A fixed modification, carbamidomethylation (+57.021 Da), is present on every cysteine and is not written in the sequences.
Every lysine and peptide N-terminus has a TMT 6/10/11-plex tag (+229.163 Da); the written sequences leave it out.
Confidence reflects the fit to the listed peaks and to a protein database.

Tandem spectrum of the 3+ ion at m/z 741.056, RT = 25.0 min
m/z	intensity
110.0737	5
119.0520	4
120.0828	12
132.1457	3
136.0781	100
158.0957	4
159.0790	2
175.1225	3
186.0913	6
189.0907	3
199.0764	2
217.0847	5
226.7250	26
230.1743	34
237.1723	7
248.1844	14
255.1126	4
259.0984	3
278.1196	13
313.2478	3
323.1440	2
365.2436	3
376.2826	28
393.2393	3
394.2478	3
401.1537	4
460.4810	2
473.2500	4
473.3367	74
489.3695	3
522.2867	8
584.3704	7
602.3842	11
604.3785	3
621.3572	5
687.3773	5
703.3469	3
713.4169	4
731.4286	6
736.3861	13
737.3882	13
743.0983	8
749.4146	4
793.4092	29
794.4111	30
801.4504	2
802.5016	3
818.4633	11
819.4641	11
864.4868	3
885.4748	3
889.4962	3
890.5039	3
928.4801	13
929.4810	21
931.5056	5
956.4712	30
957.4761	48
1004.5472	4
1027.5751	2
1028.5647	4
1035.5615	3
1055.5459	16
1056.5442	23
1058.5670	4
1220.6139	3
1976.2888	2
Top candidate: YEVDGYVYNASEEPK
Confidence: likely, 70%
Alternative assignments: YEVDGYVYNSAEEPK, long shot, 25%
Neutral mass: 2220.146 Da
Assigned peaks (best match):
* 376.2826 = y1 +K
* 473.3367 = y2 +P
* 237.1723 = y2^2
* 602.3842 = y3 +E
* 731.4286 = y4 +E
* 818.4633 = y5 +S
* 889.4962 = y6 +A
* 393.2393 = b1 +Y
* 522.2867 = b2 +E
* 621.3572 = b3 +V
* 736.3861 = b4 +D
* 793.4092 = b5 +G
* 956.4712 = b6 +Y
* 1055.5459 = b7 +V
* 584.3704 = y3-H2O
* 713.4169 = y4-H2O
* 365.2436 = a1
* 928.4801 = a6
* 158.0957 = internal NA-CO
* 159.0790 = internal AS
* 186.0913 = internal NA
* 189.0907 = internal SE-CO
* 199.0764 = internal SE-H2O
* 217.0847 = internal SE
* 259.0984 = internal EE
* 278.1196 = internal YN
* 136.0781 = imm(Y)
* 230.1743 = cleaved tag
* 794.4111 = b5 isotope
* 819.4641 = y5 isotope
* 890.5039 = y6 isotope

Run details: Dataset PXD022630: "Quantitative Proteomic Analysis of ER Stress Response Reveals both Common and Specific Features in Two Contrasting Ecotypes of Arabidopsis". Taxon: Arabidopsis thaliana. Recorded for this sample: material: whole seedlings. Digest: trypsin. Spectra from Q Exactive, fragmentation method HCD.